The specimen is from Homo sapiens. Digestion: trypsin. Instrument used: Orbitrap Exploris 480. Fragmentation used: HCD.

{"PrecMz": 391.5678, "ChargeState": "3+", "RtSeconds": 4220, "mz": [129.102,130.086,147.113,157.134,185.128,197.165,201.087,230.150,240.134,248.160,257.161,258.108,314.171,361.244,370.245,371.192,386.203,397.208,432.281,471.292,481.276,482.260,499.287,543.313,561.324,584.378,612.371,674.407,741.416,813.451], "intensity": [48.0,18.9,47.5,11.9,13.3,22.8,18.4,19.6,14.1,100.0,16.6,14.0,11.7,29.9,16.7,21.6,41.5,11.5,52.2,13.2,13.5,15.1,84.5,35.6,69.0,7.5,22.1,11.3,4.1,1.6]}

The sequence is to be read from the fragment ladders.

The neutral mass is 1171.682 Da for the 3+ precursor at m/z 391.5678.

y series, read from the C-terminus, starting from water plus a proton (19.018):
y1 147.113: +128.095 = K
y2 248.160: +101.047 = T
y3 361.244: +113.084 = L/I
y4 432.281: +71.037 = A
y5 561.324: +129.043 = E
y6 674.407: +113.083 = L/I
Whole peptide (MH+) minus the last y ion: 498.28 = an unresolved gap

The b series is read from the N-terminus and starts from a proton (1.007):
b2 257.161: +256.154 = a gap, perhaps K + Q
b3 386.203: +129.042 = E
b4 499.287: +113.084 = L/I
b5 612.371: +113.084 = L/I
b6 741.416: +129.045 = E

These singly charged ions give only part of the sequence: <256.154>ELLEALTK. Each L may be isoleucine.

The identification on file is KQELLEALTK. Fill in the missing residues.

KQ accounts for the 256.154 gap (calc. 256.154).
The whole peptide comes to 1171.681 Da, against 1171.682 measured.

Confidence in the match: confident, 99%
Ions assigned:
ion	m/z
y1 +K	147.113
y2 +T	248.160
y3 +L	361.244
y4 +A	432.281
y5 +E	561.324
y6 +L	674.407
b2 +KQ	257.161
b3 +E	386.203
b4 +L	499.287
b5 +L	612.371
b6 +E	741.416
y1-H2O	129.102
y1-NH3	130.086
y2-H2O	230.150
y5-H2O	543.313
b2-NH3	240.134
b4-H2O	481.276
b4-NH3	482.260
a4	471.292
a5	584.378
internal AL-CO	157.134
internal AL	185.128
internal EA	201.087
internal QE	258.108
internal LEA	314.171
internal QEL	371.192